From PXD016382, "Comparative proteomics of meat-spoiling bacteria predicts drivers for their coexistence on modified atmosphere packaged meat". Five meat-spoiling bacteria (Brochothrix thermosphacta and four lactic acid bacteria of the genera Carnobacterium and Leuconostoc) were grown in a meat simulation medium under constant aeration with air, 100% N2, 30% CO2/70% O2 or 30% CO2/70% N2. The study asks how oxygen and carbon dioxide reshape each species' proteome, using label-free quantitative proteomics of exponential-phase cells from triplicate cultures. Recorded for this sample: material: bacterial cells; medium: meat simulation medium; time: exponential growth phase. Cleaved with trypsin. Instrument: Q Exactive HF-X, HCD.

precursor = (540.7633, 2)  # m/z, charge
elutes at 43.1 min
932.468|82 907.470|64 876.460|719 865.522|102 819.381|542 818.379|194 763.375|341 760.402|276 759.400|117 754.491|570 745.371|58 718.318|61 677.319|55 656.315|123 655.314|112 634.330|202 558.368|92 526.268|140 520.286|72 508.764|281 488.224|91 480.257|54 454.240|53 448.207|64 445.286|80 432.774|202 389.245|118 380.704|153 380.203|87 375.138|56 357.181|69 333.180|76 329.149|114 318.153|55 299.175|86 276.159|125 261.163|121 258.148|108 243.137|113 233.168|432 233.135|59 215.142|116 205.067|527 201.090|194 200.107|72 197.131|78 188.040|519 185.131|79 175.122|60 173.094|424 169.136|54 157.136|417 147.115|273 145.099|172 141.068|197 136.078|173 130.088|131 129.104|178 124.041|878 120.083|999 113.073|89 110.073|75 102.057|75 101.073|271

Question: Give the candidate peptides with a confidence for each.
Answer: GM(ox)LENMLEK (almost certain, 99%)

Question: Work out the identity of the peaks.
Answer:
102.057 imm. E
129.104 y1-H2O
130.088 y1-NH3
141.068 b2-CH4SO
147.115 y1
205.067 b2
258.148 y2-H2O
276.159 y2
318.153 b3
357.181 internal LEN
375.138 internal ENM
389.245 y3
488.224 internal LENM
508.764 precursor-CH4SO++
520.286 y4
634.330 y5
745.371 y6-H2O
763.375 y6
876.460 y7

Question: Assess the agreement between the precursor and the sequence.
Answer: A theoretical m/z of 540.7568 puts the error at +12.0 ppm.

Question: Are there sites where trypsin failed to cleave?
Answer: It has none.